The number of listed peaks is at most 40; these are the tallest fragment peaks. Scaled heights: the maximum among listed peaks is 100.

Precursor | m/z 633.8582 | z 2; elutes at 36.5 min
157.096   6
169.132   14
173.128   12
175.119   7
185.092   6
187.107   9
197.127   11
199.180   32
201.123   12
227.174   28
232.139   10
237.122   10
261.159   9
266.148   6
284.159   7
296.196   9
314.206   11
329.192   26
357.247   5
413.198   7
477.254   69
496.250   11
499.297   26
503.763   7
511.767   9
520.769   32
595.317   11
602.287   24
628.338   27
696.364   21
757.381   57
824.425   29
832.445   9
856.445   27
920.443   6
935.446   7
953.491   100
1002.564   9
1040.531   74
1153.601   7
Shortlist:
  LLSPVEEGLPGR	0.99
Precursor error: +3.1 ppm; Intensity explained: 63%; Bonds covered: 9 of 11; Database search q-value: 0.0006; Measured neutral mass: 1265.702 Da; Order taken from the database: G8-L9
Peak annotations: 1040.531: y10, 477.254: y9^2+, 757.381: y7, 520.769: y10^2+, 199.180: a2, 227.174: b2, 856.445: y8, 628.338: y6, 329.192: y3, 499.297: y5, 169.132: internal PV-CO, 197.127: internal PV, 314.206: b3, 232.139: y2, 511.767: y10-H2O^2+, 296.196: b3-H2O, 284.159: internal SPV, 175.119: y1, 413.198: internal SPVE, 185.092: internal SP, 266.148: internal SPV-H2O, 157.096: internal SP-CO
Likely also present: LSIEQTVSAYR, charge 2, m/z 633.84; its peaks: 201.123: b2, 496.250: y4, 595.317: y5, 696.364: y6, 824.425: y7

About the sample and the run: Taxon: Arabidopsis thaliana. Sample details: strain: PSB-D cell culture; material: cell suspension culture cells. Proteins were proteolysed with trypsin. Instrument = Q Exactive.